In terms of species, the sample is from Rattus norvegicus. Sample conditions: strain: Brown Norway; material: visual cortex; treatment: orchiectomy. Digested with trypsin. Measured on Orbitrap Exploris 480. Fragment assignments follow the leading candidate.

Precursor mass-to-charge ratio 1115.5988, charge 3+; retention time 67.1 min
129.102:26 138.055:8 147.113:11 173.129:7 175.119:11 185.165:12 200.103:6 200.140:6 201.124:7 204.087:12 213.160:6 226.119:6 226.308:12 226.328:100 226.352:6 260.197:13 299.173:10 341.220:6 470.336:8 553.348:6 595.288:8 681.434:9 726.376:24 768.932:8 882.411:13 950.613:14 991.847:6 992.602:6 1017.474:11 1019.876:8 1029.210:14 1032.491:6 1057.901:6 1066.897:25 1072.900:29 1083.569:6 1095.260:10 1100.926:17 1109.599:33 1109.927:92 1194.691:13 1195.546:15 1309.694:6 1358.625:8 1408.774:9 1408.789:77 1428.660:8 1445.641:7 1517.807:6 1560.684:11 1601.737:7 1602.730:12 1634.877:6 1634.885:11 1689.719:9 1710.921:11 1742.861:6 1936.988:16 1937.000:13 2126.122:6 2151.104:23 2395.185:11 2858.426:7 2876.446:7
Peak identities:
1109.927,parent-NH3(3+)
1408.789,b13
1109.599,parent-H2O(3+)
129.102,y1-H2O
2151.104,b20
950.613,y8
1194.691,y10
1937.000,b18
260.197,y2
185.165,internal LV-CO
2395.185,b22
1710.921,b16
147.113,y1
1408.774,y12
681.434,y6
768.932,b14(2+)
470.336,y4
2858.426,b26-NH3
1309.694,y11
1634.877,y14
213.160,internal LV
553.348,b10(2+)
992.602,b9
341.220,y6(2+)
Peptide call: RRPTPATLVLTSDQSSPEVDEDRIPNPLLK
Estimated probability: 90%
Elemental formula: C144H242N42O49; Monoisotopic mass: 3343.7736 Da; Mass error: +0.3 ppm; Intensity explained: 46%; Cleavages seen: 13 of 29; Protein match: Protein phosphatase 1 regulatory subunit 1A (Ppp1r1a, P19103); Precursor neutral mass: 3343.775 Da; Order taken from the database: R1-V9, T11-D13, P17-E18, E21-D22, R23-I24, P25-N26, P27-L28
Likely interfering peptide: TVNDLEDSYGQQWTYEQR (2+), giving y1 175.119, b2 201.124, y4 595.288, y6 882.411, y9 1195.546, y11 1445.641, y12 1560.684, y13 1689.719